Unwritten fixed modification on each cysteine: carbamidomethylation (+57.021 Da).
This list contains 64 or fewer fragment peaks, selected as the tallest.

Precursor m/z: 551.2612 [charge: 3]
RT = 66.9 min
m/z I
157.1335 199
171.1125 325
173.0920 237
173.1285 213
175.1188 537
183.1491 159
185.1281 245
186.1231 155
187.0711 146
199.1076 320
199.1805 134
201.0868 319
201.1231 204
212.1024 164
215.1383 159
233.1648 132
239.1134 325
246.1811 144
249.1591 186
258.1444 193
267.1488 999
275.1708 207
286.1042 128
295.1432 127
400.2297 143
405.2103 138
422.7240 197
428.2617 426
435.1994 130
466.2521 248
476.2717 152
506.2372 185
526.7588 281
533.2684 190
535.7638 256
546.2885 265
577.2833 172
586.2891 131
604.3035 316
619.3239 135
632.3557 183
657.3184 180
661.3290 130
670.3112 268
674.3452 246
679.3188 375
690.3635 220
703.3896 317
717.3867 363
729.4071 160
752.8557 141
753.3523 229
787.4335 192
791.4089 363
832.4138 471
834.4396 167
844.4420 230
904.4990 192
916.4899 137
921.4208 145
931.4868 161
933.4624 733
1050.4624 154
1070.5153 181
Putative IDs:
  FFGETHTDLAQTER | 99%
Modifications: none
Monoisotopic mass: 1650.7638 Da
Explained intensity: 39%
Backbone bonds with an ion: 11 of 13
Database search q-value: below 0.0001
Taxon: Ruegeria pomeroyi
Neutral mass: 1650.762 Da
Order not fixed by the main ion series: G3-E4, T12-E13
What each peak is: 267.1488 is a2, 933.4624 is y8, 175.1188 is y1, 832.4138 is y7, 679.3188 is y12²⁺, 717.3867 is y6, 604.3035 is y5, 526.7588 is y9-H2O²⁺, 670.3112 is y12-H2O²⁺, 535.7638 is y9²⁺, 753.3523 is y13²⁺ isotope, 533.2684 is y4, 1070.5153 is y9, 577.2833 is y10-H2O²⁺, 752.8557 is y13²⁺, 405.2103 is y3, 586.2891 is y10²⁺, 295.1432 is b2
Probable co-eluting peptide: EALLQAAEAGK/2 at m/z 550.80, with 201.0868 is b2, 275.1708 is y3, 546.2885 is y6, 674.3452 is y7, 787.4335 is y8

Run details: Species listed for the study: Alteromonas macleodii and Ruegeria pomeroyi DSS-3. The sample: strain: DSS-3; material: cells; medium: acetate. The peptides result from digestion with trypsin. The instrument used was Orbitrap Fusion.